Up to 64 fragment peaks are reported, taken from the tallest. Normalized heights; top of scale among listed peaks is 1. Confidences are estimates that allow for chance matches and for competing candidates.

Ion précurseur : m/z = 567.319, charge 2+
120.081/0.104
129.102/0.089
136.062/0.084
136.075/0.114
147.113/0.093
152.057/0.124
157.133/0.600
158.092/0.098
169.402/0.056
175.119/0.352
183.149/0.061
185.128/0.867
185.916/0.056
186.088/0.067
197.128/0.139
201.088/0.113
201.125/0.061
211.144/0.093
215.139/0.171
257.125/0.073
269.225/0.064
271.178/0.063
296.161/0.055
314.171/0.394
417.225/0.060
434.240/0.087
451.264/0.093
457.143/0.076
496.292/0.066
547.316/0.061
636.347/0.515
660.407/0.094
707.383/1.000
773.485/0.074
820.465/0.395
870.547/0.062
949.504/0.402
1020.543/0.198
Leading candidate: LAEIAGQYLR
P(correct): 99%
Matched intensity: 76% | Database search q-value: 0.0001 | Precursor neutral mass: 1132.623 Da | Order not fixed by the main ion series: G6-Q7, Y8-L9
Fragment matches: 707.383 y6; 185.128 b2; 157.133 a2; 636.347 y5; 949.504 y8; 820.465 y7; 314.171 b3; 175.119 y1; 1020.543 y9; 136.075 immonium Y; 201.088 int. AE; 158.092 y1-17; 451.264 y3; 434.240 y3-17; 257.125 int. AGQ; 186.088 int. GQ; 271.178 y2-17; 296.161 b3-18

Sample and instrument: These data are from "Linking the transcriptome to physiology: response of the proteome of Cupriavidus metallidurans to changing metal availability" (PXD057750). Material from Cupriavidus metallidurans CH34 was analysed. The protein sample was treated with trypsin for digestion. Spectra from Orbitrap Exploris 480, fragmentation method HCD.